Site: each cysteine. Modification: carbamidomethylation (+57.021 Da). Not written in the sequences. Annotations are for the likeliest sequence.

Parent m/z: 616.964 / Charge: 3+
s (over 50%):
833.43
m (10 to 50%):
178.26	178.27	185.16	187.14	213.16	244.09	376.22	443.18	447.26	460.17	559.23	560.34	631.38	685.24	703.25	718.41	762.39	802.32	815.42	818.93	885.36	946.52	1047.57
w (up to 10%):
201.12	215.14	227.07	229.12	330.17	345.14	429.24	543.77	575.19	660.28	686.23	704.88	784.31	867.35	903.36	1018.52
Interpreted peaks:
m/z 376.22: y3 +TQK
m/z 447.26: y4 +A
m/z 560.34: y5 +L
m/z 631.38: y6 +A
m/z 718.41: y7 +S
m/z 833.43: y8 +D
m/z 946.52: y9 +I
m/z 1047.57: y10 +T
m/z 244.09: b2 +DQ
m/z 345.14: b3 +T
m/z 460.17: b4 +D
m/z 575.19: b5 +D
m/z 703.25: b6 +Q
m/z 802.32: b7 +V
m/z 903.36: b8 +T
m/z 429.24: y4-H2O
m/z 815.42: y8-H2O
m/z 227.07: b2-NH3
m/z 685.24: b6-H2O
m/z 686.23: b6-NH3
m/z 784.31: b7-H2O
m/z 885.36: b8-H2O
m/z 187.14: internal-TI-CO
m/z 201.12: internal-VT
m/z 215.14: internal-TI
m/z 229.12: internal-ID
m/z 330.17: internal-TID
Possible identities:
* DQTDDQVTIDSALATQK (0.99)
Bond coverage: 13 of 16 | Measured neutral mass: 1847.870 Da | Order not shown by the fragments: D1-Q2, T15-K17

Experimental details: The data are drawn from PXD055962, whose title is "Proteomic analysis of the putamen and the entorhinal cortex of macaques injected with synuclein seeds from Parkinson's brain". Sample details: organism: Papio (baboon). Proteolysis was carried out with trypsin. Mass spectrometer: Orbitrap Fusion Lumos. Fragmentation method: HCD.